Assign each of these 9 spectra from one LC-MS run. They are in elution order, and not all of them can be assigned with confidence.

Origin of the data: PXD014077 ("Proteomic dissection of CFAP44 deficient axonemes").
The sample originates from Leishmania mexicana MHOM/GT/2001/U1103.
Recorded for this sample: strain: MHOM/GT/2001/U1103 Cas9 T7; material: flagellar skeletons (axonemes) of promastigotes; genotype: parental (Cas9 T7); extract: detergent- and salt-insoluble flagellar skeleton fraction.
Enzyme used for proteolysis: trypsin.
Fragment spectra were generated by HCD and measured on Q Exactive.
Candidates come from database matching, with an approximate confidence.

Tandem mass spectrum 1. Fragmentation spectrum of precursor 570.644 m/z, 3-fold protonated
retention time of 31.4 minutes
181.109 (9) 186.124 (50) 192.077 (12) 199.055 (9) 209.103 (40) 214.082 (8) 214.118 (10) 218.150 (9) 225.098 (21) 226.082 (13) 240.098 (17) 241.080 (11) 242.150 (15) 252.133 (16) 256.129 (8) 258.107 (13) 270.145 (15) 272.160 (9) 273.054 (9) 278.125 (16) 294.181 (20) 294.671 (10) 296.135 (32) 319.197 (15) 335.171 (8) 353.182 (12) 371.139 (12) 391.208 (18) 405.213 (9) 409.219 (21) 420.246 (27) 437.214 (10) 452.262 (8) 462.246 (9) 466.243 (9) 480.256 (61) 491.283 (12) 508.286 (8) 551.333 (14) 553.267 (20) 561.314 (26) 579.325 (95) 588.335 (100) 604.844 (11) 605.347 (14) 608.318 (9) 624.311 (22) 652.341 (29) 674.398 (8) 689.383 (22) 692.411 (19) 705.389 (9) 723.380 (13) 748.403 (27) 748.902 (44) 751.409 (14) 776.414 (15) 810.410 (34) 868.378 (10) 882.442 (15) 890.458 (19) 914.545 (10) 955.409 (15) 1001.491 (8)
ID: unidentified

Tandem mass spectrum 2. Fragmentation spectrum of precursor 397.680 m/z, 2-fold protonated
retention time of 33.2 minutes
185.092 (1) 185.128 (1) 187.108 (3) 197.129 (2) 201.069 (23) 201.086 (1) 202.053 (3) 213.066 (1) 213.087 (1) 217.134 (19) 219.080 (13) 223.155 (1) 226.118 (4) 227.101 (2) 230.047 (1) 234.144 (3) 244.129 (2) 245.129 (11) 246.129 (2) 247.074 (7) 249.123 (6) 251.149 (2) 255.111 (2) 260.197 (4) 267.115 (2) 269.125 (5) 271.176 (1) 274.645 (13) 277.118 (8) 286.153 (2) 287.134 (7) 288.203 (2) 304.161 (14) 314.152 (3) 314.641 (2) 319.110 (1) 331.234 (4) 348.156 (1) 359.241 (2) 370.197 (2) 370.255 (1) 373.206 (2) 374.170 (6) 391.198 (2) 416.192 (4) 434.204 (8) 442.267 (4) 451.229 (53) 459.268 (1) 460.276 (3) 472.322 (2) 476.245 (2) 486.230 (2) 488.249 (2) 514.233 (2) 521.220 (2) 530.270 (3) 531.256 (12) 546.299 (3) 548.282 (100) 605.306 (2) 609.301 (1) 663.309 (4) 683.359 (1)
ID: no confident match

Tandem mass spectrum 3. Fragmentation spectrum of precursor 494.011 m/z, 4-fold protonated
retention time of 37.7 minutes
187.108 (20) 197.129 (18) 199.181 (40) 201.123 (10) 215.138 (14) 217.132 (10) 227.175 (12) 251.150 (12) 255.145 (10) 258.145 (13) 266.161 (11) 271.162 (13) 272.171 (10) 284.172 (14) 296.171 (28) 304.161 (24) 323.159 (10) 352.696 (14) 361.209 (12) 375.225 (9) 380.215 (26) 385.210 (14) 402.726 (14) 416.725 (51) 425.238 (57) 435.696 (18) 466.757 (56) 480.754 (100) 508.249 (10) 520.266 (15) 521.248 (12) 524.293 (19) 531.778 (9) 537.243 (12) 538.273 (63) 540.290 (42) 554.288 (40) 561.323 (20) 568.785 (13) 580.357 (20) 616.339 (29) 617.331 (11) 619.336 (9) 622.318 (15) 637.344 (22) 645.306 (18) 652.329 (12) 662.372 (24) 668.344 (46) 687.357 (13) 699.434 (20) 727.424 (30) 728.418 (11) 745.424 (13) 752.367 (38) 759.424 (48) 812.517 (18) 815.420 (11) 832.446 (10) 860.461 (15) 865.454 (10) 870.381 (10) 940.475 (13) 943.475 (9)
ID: none found

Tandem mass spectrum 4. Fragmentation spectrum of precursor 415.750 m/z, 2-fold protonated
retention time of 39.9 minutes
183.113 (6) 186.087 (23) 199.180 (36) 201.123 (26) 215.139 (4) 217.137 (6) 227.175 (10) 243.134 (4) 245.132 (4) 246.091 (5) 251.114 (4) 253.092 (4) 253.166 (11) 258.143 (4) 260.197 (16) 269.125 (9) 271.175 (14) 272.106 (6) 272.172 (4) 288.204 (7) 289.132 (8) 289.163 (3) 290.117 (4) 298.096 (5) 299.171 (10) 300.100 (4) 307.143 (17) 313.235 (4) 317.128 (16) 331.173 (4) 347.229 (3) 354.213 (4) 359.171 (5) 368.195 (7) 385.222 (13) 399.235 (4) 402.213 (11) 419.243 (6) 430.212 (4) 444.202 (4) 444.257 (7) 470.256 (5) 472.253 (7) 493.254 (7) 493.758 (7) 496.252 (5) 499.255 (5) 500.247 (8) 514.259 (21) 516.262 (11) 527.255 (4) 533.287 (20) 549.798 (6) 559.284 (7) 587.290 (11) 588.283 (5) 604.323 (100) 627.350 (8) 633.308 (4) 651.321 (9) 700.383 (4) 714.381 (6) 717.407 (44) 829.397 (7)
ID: ILANMIR (95%)
Elemental formula: C36H67N11O9S
Peaks accounted for: 186.087 is internal-AN | 199.180 is a2 | 217.137 is internal-MI-28 | 227.175 is b2 | 245.132 is internal-MI | 246.091 is internal-NM | 271.175 is y2-17 | 288.204 is y2 | 299.171 is internal-LAN | 317.128 is internal-ANM | 402.213 is y3-17 | 419.243 is y3 | 430.212 is internal-LANM | 516.262 is y4-17 | 533.287 is y4 | 587.290 is y5-17 | 604.323 is y5 | 700.383 is y6-17 | 717.407 is y6

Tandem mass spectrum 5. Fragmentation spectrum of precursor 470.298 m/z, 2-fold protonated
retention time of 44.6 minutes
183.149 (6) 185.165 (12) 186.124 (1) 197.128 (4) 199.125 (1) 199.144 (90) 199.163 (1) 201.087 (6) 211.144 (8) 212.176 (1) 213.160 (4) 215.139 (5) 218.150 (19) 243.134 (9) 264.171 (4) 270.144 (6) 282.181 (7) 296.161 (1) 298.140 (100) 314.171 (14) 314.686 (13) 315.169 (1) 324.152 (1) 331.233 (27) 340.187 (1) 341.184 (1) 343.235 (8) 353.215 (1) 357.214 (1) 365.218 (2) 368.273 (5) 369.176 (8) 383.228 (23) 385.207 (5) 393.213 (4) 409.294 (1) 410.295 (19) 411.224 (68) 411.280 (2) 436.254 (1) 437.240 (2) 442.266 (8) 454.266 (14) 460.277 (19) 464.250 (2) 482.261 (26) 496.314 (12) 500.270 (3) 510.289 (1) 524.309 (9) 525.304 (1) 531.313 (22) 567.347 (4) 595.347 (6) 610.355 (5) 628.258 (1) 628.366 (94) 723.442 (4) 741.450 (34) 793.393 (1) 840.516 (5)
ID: VLVDGIPVK (30%)
Peaks accounted for: 185.165 is a2 | 213.160 is b2 | 314.686 is y6(2+) | 343.235 is y3 | 385.207 is internal-LVDG | 496.314 is y5-17 | 610.355 is y6-18 | 628.366 is y6 | 840.516 is y8

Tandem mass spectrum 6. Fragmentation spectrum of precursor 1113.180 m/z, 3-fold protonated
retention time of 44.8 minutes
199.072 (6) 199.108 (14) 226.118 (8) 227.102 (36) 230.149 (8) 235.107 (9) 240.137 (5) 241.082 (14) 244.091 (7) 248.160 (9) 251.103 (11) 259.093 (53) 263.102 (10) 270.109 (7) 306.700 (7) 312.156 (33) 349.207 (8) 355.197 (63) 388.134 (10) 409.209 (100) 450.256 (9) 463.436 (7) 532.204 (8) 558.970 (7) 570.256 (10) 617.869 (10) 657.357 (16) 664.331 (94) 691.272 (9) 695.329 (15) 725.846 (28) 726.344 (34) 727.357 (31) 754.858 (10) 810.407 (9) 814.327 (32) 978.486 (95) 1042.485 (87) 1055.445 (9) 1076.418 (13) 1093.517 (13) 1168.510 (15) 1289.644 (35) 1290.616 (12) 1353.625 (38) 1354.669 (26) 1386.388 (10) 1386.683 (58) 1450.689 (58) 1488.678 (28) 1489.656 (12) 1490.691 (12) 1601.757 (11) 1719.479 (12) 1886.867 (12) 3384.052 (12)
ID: not identified

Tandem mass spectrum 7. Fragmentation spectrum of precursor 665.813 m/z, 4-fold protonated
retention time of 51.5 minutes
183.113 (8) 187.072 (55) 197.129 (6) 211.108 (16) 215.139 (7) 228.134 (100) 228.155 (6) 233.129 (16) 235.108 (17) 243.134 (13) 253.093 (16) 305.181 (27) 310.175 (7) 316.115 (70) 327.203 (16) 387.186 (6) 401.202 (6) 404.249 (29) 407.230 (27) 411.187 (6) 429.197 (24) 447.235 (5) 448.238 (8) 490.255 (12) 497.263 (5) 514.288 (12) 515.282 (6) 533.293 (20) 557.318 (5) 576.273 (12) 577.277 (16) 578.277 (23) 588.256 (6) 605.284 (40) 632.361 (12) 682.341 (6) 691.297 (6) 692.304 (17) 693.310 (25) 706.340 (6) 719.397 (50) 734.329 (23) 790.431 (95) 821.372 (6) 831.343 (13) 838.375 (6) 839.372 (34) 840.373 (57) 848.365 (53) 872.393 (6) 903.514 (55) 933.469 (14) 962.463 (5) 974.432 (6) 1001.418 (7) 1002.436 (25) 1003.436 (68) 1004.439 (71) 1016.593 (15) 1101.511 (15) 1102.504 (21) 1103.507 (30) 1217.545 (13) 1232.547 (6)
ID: RWFDENIQNC[Carbamidomethyl]IHDHLSSTPYK (90%)
Elemental formula: C117H170N34O36S
Peaks accounted for: 310.175 is y2 | 407.230 is y3 | 490.255 is b3 | 578.277 is y5-17 | 588.256 is b4-17 | 605.284 is b4 | 682.341 is y6 | 734.329 is b5 | 831.343 is b6-17 | 848.365 is b6
Likely interfering peptide: INVYFDESAGGR (2+, m/z 664.32): 228.134 is b2 | 327.203 is b3 | 576.273 is y6 | 691.297 is y7 | 838.375 is y8

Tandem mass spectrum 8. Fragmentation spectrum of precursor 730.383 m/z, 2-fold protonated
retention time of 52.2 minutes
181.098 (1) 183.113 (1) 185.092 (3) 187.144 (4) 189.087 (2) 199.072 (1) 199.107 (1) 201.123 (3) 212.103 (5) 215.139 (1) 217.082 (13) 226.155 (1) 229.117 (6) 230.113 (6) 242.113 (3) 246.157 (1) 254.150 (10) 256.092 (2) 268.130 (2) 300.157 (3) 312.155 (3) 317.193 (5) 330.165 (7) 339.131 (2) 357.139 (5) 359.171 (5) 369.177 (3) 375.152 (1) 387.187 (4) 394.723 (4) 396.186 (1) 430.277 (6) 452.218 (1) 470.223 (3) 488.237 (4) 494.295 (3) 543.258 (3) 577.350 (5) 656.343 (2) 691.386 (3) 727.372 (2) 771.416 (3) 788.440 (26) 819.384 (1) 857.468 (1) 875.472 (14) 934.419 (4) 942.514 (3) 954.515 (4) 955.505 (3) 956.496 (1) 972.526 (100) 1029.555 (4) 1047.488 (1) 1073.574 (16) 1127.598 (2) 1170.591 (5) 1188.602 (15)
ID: unassigned

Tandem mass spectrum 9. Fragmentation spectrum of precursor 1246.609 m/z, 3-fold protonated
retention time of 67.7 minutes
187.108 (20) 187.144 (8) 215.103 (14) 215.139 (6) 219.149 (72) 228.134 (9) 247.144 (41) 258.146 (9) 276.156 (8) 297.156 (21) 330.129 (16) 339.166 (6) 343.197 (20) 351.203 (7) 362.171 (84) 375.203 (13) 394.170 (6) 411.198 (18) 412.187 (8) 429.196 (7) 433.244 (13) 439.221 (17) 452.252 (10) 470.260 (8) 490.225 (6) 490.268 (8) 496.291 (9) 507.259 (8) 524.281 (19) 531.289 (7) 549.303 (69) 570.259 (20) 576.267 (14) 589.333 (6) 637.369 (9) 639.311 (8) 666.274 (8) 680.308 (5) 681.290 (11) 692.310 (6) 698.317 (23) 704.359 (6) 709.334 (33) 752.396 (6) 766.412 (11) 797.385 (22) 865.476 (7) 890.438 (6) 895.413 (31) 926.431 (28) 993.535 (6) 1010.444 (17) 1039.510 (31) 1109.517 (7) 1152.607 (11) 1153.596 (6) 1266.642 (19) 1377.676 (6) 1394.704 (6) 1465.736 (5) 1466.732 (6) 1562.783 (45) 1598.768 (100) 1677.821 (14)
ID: unidentified